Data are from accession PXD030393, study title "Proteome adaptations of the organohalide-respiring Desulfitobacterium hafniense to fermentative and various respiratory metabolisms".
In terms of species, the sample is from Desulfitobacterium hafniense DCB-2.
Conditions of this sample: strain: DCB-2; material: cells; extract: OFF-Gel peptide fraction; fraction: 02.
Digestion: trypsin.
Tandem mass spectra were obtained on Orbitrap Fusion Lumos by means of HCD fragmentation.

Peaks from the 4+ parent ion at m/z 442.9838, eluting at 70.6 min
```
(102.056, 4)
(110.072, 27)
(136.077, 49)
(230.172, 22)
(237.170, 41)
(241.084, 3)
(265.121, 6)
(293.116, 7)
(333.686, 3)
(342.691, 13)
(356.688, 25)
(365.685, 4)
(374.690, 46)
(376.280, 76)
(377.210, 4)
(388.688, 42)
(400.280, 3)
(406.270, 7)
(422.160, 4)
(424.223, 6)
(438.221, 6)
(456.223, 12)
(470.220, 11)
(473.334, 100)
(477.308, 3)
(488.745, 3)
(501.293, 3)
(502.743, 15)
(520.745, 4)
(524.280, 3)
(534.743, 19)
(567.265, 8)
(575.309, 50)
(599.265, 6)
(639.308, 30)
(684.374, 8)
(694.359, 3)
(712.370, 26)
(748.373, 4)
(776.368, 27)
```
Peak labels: 376.280 y1+ +K[+229.1629] | 473.334 y2+ +P | 237.170 y2++ | 377.210 b1+ +[+229.1629]-M[+15.9949] | 524.280 b2+ +F | 639.308 b3+ +D | 776.368 b4+ +H | 388.688 b4++ | 470.220 b5++ +Y | 534.743 b6++ +E | 599.265 b7++ +E | 575.309 b3-CH4SO+ | 712.370 b4-CH4SO+ | 748.373 a4+ | 265.121 YE-CO internal | 293.116 YE internal | 422.160 YEE internal | 102.056 immonium E | 110.072 immonium H | 136.077 immonium Y | 230.172 intact tag
Leading candidate: [+229.1629]-M[+15.9949]FDHYEEVPK[+229.1629] [0.99]
Elemental formula: C75[13C]8H123N15[15N]2O23S
Theoretical neutral mass: 1767.8908 Da
Share of listed intensity explained: 76%
Protein: Elongation factor G (fusA, B8G1W3)
Neutral mass: 1767.906 Da
Order not fixed by the main ion series: none